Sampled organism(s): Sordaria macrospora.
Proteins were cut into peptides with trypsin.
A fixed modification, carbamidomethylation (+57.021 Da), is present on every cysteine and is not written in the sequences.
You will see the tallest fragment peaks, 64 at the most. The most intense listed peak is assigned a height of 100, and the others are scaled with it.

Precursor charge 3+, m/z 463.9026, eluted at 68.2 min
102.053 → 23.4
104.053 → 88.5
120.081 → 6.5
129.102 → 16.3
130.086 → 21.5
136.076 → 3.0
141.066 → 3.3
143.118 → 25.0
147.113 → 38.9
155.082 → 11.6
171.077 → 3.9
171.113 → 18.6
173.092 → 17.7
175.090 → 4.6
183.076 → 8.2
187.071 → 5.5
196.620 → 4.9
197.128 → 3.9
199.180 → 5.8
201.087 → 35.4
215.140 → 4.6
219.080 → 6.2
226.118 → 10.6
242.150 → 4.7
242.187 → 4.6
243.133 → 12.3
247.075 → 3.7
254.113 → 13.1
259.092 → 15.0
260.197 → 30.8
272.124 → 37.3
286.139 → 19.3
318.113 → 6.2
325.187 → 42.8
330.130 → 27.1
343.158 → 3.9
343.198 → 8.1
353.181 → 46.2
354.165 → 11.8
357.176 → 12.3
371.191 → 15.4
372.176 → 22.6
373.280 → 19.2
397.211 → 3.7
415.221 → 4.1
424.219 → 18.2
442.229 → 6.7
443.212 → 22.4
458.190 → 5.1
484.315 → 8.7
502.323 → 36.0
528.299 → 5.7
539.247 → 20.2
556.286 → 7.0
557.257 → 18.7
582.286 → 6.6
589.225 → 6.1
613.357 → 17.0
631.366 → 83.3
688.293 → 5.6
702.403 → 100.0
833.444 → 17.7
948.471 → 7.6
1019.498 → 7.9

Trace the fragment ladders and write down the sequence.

The precursor sits at m/z 463.9026 with charge 3+, so the neutral mass is 1388.686 Da.

y ladder (C-terminus first), start = water + proton (19.018):
y1 147.113: +128.095 = K
y2 260.197: +113.084 = L/I
y3 373.280: +113.083 = L/I
y4 502.323: +129.043 = E
y5 631.366: +129.043 = E
y6 702.403: +71.037 = A
y7 833.444: +131.041 = M
y8 948.471: +115.027 = D
y9 1019.498: +71.027 = A
Subtracting the last y ion from MH+: 370.20 = unidentified residues

b ions, from the N-terminus, starting at a proton (1.007):
b2 201.087: +200.080 = a gap, perhaps A + E
b3 272.124: +71.037 = A
b4 371.191: +99.067 = V
b5 442.229: +71.038 = A
b6 557.257: +115.028 = D
b7 688.293: +131.036 = M

These singly charged ions give only part of the sequence: [200.080]AVADMAEELLK. Any L could be I.

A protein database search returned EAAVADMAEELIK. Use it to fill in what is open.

200.080 = EA (calculated 200.080)
The peptide's calculated mass is 1388.686 Da.

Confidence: 0.99
Interpreted peaks: a1 at 102.053 | immonium M at 104.053 | y1-H2O at 129.102 | y1-NH3 at 130.086 | internal-AV-CO at 143.118 | y1 at 147.113 | internal-AV at 171.113 | a2 at 173.092 | b2-H2O at 183.076 | internal-AD at 187.071 | b2 at 201.087 | internal-EL-CO at 215.140 | internal-DM-CO at 219.080 | internal-AAV at 242.150 | y2-H2O at 242.187 | internal-EL at 243.133 | internal-DM at 247.075 | b3-H2O at 254.113 | internal-EE at 259.092 | y2 at 260.197 | b3 at 272.124 | internal-VAD at 286.139 | internal-ADM at 318.113 | internal-AEE at 330.130 | a4 at 343.198 | b4-H2O at 353.181 | internal-EEL-H2O at 354.165 | internal-AVAD at 357.176 | b4 at 371.191 | internal-EEL at 372.176 | y3 at 373.280 | y11+++ at 397.211 | b5-H2O at 424.219 | b5 at 442.229 | internal-AEEL at 443.212 | y4-H2O at 484.315 | y4 at 502.323 | b6-H2O at 539.247 | b6 at 557.257 | y5-H2O at 613.357 | y5 at 631.366 | b7 at 688.293 | y6 at 702.403 | y7 at 833.444 | y8 at 948.471 | y9 at 1019.498